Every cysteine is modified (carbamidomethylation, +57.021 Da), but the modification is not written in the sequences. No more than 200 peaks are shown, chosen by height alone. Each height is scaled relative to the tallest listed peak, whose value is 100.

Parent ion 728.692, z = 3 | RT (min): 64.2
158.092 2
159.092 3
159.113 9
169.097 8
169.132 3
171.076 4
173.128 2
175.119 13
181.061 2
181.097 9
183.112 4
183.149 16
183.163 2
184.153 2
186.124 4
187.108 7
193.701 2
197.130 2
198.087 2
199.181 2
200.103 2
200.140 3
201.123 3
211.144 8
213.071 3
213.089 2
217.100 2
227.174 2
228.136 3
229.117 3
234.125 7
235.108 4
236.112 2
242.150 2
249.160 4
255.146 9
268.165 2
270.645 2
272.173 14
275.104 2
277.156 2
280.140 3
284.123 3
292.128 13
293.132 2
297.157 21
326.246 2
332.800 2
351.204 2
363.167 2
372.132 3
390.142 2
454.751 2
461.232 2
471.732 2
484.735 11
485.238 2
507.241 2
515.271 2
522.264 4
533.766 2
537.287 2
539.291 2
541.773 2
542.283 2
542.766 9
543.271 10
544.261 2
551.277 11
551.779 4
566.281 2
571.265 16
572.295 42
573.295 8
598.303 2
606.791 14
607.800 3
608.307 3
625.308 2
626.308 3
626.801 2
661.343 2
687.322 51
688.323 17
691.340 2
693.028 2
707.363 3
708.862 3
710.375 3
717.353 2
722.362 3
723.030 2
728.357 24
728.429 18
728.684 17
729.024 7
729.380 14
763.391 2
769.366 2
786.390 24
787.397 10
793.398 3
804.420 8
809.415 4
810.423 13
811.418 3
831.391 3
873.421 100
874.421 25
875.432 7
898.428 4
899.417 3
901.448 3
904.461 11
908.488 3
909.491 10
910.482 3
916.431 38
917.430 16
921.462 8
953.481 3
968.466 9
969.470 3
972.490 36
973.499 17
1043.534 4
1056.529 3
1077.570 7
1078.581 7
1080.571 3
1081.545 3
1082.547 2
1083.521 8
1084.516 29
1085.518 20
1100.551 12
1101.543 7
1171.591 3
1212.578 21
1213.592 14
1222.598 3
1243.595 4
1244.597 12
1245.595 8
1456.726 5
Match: YQAAHPTFPAQVSVDGGWPR (high)
Modifications: none
Calculated mass: 2183.0548 Da
Share of listed intensity explained: 61%
Bond coverage: 15 of 19
Protein match: Laminin subunit alpha-3 (LAMA3, Q16787)
Species: Homo sapiens
Marked peaks: [(175.119, "y1"), (272.173, "y2"), (515.271, "y4"), (572.295, "y5"), (687.322, "y6"), (786.390, "y7"), (873.421, "y8"), (972.490, "y9"), (1100.551, "y10"), (1171.591, "y11"), (292.128, "b2"), (363.167, "b3"), (571.265, "b5"), (769.366, "b7"), (916.431, "b8"), (507.241, "b9²⁺"), (1084.516, "b10"), (542.766, "b10²⁺"), (1212.578, "b11"), (606.791, "b11²⁺"), (158.092, "y1-NH3"), (255.146, "y2-NH3"), (1083.521, "y10-NH3"), (541.773, "y10-H2O²⁺"), (626.308, "y12-NH3²⁺"), (275.104, "b2-NH3"), (898.428, "b8-H2O"), (899.417, "b8-NH3"), (533.766, "b10-H2O²⁺"), (691.340, "b13-NH3²⁺"), (543.271, "a5"), (1056.529, "a10"), (159.113, "internal VS-CO"), (169.097, "internal PA"), (187.108, "internal VS"), (200.103, "internal QA"), (200.140, "internal QV-CO"), (228.136, "internal QV"), (280.140, "internal AAH"), (297.157, "internal PAQ"), (159.092, "imm. W"), (293.132, "b2+i"), (573.295, "y5+i"), (688.323, "y6+i"), (787.397, "y7+i"), (874.421, "y8+i"), (875.432, "y8+2i"), (917.430, "b8+i"), (973.499, "y9+i"), (1085.518, "b10+i"), (1213.592, "b11+i")]

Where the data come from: The analysed material came from Homo sapiens. The sample: material: lung tissue; clinical group: adjacent non-malignant lung tissue; method: nanoLC-MS/MS, Q Exactive Plus, data-dependent, label-free. Fragmentation = HCD.